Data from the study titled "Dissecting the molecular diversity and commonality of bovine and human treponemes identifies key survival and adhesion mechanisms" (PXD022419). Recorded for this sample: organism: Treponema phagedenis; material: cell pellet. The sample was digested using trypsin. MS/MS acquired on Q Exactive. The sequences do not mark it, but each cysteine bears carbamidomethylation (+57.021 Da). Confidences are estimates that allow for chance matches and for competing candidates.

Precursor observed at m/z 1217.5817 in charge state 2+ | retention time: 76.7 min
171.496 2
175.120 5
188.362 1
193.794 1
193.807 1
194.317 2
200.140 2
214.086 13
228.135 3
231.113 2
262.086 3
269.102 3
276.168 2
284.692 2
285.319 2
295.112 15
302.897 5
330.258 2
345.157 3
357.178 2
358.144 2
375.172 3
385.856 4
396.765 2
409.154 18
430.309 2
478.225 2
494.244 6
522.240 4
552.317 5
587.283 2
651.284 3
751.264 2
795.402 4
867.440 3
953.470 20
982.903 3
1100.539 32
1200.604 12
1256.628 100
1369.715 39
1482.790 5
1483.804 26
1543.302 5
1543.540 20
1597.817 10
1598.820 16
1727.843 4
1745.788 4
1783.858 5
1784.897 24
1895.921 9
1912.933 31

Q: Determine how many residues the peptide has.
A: 21 residues long.

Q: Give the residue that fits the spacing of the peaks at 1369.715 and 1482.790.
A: For a gap of 113.075, the match is leucine or isoleucine (L/I), with residue mass 113.084.

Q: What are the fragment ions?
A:
175.120  y1
276.168  y2
552.317  y4
795.402  y6
953.470  y8
1100.539  y9
1256.628  y11
1369.715  y12
1482.790  y13
1597.817  y14
1912.933  y17
295.112  b2
409.154  b3
522.240  b4
651.284  b5
1895.921  y17-NH3
231.113  b2-CH4SO
345.157  b3-CH4SO
587.283  b5-CH4SO
494.244  a4
200.140  internal NI-CO
228.135  internal NI
262.086  internal M(+15.99)N
357.178  internal NIE
375.172  internal M(+15.99)NI
1598.820  y14 M+1

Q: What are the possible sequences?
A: FM(+15.99)NIEGEDLIGVFSANEYLTR
Posterior probability: 0.99
Next best: none close

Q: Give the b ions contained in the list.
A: b2, b3, b4 and b5.

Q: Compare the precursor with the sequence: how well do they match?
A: A theoretical m/z of 1217.5834 puts the error at -1.4 ppm.

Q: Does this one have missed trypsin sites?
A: No site was missed.

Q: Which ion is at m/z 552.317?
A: m/z 552.317 is y4: the last 4 residues (YLTR), charge 1+.